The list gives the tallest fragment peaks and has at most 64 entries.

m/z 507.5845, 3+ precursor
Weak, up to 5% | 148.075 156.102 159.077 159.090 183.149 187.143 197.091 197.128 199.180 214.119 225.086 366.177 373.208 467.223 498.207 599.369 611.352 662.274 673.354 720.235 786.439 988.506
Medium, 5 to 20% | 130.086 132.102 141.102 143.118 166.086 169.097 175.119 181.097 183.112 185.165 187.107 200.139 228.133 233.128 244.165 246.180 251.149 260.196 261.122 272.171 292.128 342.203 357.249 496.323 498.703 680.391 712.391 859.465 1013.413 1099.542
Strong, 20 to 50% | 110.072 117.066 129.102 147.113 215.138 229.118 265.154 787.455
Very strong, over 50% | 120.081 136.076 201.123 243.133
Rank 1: [Carbamidomethyl]-SPYQEFTDHLVK
Conf.: more likely than not, 70%
Observed mass: 1519.732 Da
Fragment assignments: 110.072: imm. H; 117.066: a1; 120.081: imm. F; 129.102: y1-18; 130.086: y1-17; 136.076: imm. Y; 147.113: y1; 214.119: a2; 246.180: y2; 366.177: int(DHL); 467.223: int(TDHL); 496.323: y4; 611.352: y5; 662.274: b5; 712.391: y6; 859.465: y7; 988.506: y8; 1099.542: y9-17

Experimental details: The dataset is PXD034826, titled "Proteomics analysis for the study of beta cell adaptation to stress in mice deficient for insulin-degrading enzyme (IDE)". This sample is of Mus musculus origin. Recorded for this sample: strain: NOD; material: pancreatic islets. The proteins underwent trypsin digestion. Mass spectrometer: timsTOF. Charge deconvolution was applied to those fragments whose charge was readable.